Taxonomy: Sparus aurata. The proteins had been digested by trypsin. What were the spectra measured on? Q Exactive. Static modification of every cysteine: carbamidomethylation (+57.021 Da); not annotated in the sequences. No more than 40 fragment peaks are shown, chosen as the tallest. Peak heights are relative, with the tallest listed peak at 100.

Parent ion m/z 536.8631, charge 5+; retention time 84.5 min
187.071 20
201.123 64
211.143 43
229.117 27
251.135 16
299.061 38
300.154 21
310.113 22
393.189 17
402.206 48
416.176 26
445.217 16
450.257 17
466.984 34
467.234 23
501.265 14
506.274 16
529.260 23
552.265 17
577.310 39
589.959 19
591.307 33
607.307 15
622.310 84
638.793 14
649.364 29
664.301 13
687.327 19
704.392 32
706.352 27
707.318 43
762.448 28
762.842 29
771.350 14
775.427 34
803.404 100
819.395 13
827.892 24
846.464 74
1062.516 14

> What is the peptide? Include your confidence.
GKDDITGEPLIQHDDDKPEALMSR (very high)

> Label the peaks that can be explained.
187.07 int. GE | 201.12 int. DI-CO | 211.14 int. PL | 229.12 int. DI | 393.19 y3 | 402.21 y7++ | 416.18 b4 | 501.27 a5 | 506.27 y4 | 529.26 b5 | 552.27 y14+++ | 577.31 y5 | 589.96 y15+++ | 622.31 y16+++ | 638.79 y11++ | 687.33 b7 | 706.35 y6 | 707.32 y12++ | 762.84 y13-NH3++ | 771.35 y13++ | 803.40 y7 | 827.89 y14++